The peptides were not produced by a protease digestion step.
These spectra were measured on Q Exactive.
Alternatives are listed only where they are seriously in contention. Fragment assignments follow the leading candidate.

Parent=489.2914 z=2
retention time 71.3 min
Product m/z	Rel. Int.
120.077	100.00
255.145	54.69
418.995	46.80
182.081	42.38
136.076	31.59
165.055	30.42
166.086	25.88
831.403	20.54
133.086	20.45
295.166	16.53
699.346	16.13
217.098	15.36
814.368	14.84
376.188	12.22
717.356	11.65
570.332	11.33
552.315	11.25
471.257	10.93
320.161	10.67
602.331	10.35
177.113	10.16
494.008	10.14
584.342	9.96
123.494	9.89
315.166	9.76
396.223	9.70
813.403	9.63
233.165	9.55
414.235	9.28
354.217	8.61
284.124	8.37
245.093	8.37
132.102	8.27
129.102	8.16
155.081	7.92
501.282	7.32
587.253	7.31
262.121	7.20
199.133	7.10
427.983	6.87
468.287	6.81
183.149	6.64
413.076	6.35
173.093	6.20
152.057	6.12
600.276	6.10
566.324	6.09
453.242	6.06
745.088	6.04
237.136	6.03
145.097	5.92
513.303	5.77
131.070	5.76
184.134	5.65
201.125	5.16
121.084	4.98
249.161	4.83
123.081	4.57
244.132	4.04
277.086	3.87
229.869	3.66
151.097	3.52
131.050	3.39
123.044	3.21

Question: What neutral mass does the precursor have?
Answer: 976.568 Da, i.e. (m/z − 1.00728) × 2.

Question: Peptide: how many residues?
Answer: Length: 10 residues.

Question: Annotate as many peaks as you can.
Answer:
- 182.081: y1
- 295.166: y2
- 173.093: b2
- 244.132: b3
- 315.166: b4
- 414.235: b5
- 513.303: b6
- 570.332: b7
- 155.081: b2-H2O
- 396.223: b5-H2O
- 552.315: b7-H2O
- 145.097: a2
- 136.076: Imm-Y

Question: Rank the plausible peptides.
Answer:
#1 TAAAVVGLLY (confidence 99%)